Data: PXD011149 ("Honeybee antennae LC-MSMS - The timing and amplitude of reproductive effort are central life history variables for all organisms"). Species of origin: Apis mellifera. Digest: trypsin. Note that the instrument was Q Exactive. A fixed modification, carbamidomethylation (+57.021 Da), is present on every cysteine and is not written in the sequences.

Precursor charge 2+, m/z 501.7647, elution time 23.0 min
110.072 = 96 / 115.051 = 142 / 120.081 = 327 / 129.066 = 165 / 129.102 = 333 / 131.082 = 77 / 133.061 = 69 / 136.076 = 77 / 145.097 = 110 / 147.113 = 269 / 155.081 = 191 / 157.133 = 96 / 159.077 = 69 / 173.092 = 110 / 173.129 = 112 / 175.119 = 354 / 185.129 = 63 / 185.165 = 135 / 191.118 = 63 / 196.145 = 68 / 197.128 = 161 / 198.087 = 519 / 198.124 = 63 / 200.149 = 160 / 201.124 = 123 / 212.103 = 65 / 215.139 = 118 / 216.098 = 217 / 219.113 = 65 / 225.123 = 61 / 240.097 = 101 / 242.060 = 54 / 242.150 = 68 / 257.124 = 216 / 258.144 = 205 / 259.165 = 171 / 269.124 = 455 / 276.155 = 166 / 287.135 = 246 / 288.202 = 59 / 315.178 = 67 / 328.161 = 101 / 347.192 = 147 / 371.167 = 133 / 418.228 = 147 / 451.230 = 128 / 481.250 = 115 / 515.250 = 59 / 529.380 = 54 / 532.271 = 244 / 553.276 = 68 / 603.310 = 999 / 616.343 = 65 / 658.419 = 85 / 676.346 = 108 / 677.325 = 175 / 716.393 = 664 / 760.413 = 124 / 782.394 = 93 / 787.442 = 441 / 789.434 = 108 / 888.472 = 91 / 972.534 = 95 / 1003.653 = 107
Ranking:
  (+43.01)-ATAIANAAEK, 0.90
PTMs: carbamylation on the N-terminus | Chemical formula: C41H71N13O16 | Precursor mass error: +0.7 ppm | Intensity explained: 54% | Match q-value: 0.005 | From protein: Myosin heavy chain, muscle isoform X13 (LOC409843, A0A7M7IMM0) | Residues: 1439-1448 | Observed mass: 1001.515 Da
Interpreted peaks:
  115.051 b1
  129.102 y1-H2O
  145.097 TA-CO internal
  147.113 y1
  155.081 TA-H2O internal
  157.133 AI-CO internal
  173.092 TA internal
  185.129 AI internal
  198.087 b2-H2O
  216.098 b2
  257.124 ANA internal
  258.144 y2-H2O
  269.124 b3-H2O
  276.155 y2
  287.135 b3
  328.161 ANAA internal
  347.192 y3
  418.228 y4
  515.250 y5-NH3
  532.271 y5
  603.310 y6
  716.393 y7
  888.472 y9